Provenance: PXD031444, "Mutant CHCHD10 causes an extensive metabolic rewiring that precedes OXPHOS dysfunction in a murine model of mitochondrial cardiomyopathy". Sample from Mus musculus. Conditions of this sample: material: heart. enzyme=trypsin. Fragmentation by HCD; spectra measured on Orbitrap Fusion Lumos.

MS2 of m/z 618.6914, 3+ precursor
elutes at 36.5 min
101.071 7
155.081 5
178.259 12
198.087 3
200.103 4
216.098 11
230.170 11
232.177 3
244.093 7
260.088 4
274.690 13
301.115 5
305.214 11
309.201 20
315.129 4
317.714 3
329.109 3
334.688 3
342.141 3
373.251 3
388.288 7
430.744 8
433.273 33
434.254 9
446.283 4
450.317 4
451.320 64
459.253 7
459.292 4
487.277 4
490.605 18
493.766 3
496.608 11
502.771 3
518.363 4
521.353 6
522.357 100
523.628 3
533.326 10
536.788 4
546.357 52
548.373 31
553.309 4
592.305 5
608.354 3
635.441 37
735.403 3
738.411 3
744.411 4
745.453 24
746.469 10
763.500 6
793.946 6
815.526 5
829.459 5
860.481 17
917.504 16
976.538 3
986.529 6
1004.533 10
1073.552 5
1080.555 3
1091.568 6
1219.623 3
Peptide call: (tmtpro)-QIAQDGSSQLAK(tmtpro)
Confidence: 99%
Chemical formula: C67[13C]14H138N18[15N]4O26 | Bond coverage: 10 of 11 | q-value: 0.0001 | Organism: Mus musculus | Measured neutral mass: 1853.052 Da
Identified fragments:
y1 451.32
y2 522.36
y3 635.44
y4 763.50
b1 433.27
b2 546.36
b4 745.45
b5 860.48
b6 917.50
b7 1004.53
b8 1091.57
b9 1219.62
y4-NH3 746.47
b7-H2O 986.53
b8-H2O 1073.55
a2 518.36
a7 976.54
SQ-H2O internal 198.09
AQ internal 200.10
SQ internal 216.10
QD internal 244.09
DGS internal 260.09
QDG internal 301.12
AQD internal 315.13
imm. Q 101.07
intact tag 305.21